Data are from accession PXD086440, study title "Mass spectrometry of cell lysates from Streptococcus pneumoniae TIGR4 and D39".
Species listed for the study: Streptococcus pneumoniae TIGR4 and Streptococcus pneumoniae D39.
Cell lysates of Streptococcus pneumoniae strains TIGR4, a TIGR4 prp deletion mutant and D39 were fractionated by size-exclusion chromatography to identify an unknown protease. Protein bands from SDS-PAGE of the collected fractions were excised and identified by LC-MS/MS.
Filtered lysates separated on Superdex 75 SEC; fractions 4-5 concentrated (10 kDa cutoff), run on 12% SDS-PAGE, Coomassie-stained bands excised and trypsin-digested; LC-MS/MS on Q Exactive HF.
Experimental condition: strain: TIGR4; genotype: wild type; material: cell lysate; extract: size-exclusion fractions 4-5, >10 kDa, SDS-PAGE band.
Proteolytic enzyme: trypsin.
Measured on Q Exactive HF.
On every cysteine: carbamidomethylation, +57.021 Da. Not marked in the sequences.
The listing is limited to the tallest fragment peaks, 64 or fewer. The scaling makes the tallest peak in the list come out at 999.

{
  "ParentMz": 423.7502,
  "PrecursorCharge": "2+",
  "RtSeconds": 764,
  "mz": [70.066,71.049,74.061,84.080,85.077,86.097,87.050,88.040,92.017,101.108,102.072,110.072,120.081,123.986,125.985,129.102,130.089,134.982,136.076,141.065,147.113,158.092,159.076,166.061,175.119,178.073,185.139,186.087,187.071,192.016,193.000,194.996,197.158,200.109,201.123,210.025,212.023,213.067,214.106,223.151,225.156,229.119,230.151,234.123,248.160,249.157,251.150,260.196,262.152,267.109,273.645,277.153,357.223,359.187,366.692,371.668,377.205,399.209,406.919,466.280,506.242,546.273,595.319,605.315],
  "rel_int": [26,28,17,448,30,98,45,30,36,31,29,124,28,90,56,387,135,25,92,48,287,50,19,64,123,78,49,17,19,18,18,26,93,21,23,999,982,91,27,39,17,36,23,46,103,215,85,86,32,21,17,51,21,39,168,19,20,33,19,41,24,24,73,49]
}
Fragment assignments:
mz,ion
147.113,y1+
248.160,y2+
377.205,y3+
506.242,y4+
605.315,y5+
129.102,y1-H2O+
130.089,y1-NH3+
230.151,y2-H2O+
359.187,y3-H2O+
225.156,b2-NH3+
101.108,a1+
74.061,imm. T
84.080,imm. K-NH3
86.097,imm. L/I
Rank 1: KIVEETK
Confidence: 90%
Other candidates: none
Mods: none; Formula: C37H67N9O13; Mass error: +0.0 ppm; Share of listed intensity explained: 27%; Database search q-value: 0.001